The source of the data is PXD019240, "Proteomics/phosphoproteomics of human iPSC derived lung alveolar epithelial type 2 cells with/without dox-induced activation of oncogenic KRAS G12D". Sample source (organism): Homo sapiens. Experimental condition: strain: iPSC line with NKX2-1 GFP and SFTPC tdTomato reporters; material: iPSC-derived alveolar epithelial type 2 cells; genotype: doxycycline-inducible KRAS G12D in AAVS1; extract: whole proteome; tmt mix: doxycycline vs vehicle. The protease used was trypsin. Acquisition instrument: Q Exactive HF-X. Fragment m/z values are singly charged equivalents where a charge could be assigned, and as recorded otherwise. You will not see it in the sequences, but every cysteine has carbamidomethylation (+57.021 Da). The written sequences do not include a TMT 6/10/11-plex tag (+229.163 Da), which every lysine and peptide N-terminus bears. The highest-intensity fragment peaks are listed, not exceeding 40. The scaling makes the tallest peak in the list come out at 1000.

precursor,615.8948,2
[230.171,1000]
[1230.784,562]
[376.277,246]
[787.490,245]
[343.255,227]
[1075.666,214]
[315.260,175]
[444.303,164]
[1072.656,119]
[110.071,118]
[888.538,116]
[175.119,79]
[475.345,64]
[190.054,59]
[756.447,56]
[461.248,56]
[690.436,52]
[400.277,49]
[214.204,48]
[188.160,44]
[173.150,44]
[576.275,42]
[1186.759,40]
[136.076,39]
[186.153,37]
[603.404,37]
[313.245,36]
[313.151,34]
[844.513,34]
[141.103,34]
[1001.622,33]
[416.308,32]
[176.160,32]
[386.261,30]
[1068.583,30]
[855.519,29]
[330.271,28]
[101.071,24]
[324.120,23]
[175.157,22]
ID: ITPSQVK 50% or LTPSQVK 50%
These differ only by I and L, which have the same mass.
Annotation, taking the likeliest candidate:
[230.171,1000] (intact tag)
[1230.784,562] (prec)
[376.277,246] (y1)
[787.490,245] (y5)
[343.255,227] (b1)
[1075.666,214] (unassigned)
[315.260,175] (a1)
[444.303,164] (b2)
[1072.656,119] (unassigned)
[110.071,118] (unassigned)
[888.538,116] (y6)
[175.119,79] (unassigned)
[475.345,64] (y2)
[190.054,59] (unassigned)
[756.447,56] (b5)
[461.248,56] (unassigned)
[690.436,52] (y4)
[400.277,49] (unassigned)
[214.204,48] (unassigned)
[188.160,44] (unassigned)
[173.150,44] (unassigned)
[576.275,42] (unassigned)
[1186.759,40] (unassigned)
[136.076,39] (unassigned)
[186.153,37] (unassigned)
[603.404,37] (y3)
[313.245,36] (unassigned)
[313.151,34] (PSQ internal)
[844.513,34] (unassigned)
[141.103,34] (unassigned)
[1001.622,33] (unassigned)
[416.308,32] (a2)
[176.160,32] (unassigned)
[386.261,30] (unassigned)
[1068.583,30] (unassigned)
[855.519,29] (b6)
[330.271,28] (unassigned)
[101.071,24] (immonium Q)
[324.120,23] (unassigned)
[175.157,22] (unassigned)